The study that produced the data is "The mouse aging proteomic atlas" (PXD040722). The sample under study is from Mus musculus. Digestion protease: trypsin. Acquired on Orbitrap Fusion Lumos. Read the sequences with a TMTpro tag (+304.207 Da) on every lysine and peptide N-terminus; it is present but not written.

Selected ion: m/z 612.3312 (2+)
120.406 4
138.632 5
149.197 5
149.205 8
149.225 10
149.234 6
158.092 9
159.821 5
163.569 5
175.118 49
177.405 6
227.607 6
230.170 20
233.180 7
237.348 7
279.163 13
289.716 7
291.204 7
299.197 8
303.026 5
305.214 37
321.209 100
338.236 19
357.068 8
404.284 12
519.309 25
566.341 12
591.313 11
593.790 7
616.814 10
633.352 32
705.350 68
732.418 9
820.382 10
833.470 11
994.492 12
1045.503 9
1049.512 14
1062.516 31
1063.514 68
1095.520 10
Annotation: 175.118 -> y1 +R, 591.313 -> y5, 705.350 -> y6 +N, 820.382 -> y7 +N(deam), 404.284 -> b1 +V, 519.309 -> b2 +N(deam), 633.352 -> b3 +N, 732.418 -> b4 +V, 833.470 -> b5 +T, 158.092 -> y1-NH3, 305.214 -> tag ion
Interpretation: VN(deam)NVTSER
ID confidence: very strong, 99%
Monoisotopic mass: 1222.6478 Da
Mass error: +0.0 ppm
Share of listed intensity explained: 39%
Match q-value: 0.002
Species: Mus musculus
Order taken from the database: S6-E7